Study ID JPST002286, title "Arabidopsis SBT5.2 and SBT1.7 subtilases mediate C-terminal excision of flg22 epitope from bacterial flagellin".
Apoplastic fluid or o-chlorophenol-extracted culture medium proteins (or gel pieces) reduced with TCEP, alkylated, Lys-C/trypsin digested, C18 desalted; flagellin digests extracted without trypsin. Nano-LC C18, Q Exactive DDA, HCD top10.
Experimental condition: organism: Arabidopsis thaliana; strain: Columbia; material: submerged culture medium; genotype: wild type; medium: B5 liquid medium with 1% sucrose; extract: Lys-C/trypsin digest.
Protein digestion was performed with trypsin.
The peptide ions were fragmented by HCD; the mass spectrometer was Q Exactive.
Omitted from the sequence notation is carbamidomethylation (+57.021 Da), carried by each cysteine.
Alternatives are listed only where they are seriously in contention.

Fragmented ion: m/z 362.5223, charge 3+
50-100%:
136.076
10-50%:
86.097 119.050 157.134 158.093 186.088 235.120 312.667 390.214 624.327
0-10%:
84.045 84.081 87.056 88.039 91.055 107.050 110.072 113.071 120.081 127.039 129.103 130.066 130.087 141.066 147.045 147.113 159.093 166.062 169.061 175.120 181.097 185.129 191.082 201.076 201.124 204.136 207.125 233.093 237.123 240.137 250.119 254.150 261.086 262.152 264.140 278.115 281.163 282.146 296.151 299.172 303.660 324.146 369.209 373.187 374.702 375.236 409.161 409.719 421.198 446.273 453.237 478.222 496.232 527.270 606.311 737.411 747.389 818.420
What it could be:
1) YNALPHWGK	confident
Chemical formula: C52H72N14O12
Error: -0.3 ppm
Neutral mass: 1084.545 Da
Stretches of unproven order: Y1-N2
Matched peaks:
| m/z | ion |
|---|---|
| 84.08 | imm(K-NH3) |
| 86.10 | imm(L/I) |
| 87.06 | imm(N) |
| 110.07 | imm(H) |
| 129.10 | y1-H2O |
| 130.09 | y1-NH3 |
| 136.08 | imm(Y) |
| 147.11 | y1 |
| 157.13 | int(AL-CO) |
| 158.09 | int(NA-CO) |
| 159.09 | imm(W) |
| 185.13 | int(AL) |
| 186.09 | int(NA) |
| 204.14 | y2 |
| 207.13 | int(PH-CO) |
| 235.12 | int(PH) |
| 250.12 | a2 |
| 261.09 | b2-NH3 |
| 264.14 | y4 2+ |
| 278.12 | b2 |
| 296.15 | int(HW-CO) |
| 299.17 | int(NAL) |
| 312.67 | y5 2+ |
| 324.15 | int(HW) |
| 369.21 | y6 2+ |
| 373.19 | y3-NH3 |
| 390.21 | y3 |
| 421.20 | int(PHW) |
| 453.24 | y8-NH3 2+ |
| 478.22 | int(PHWG) |
| 527.27 | y4 |
| 624.33 | y5 |
| 737.41 | y6 |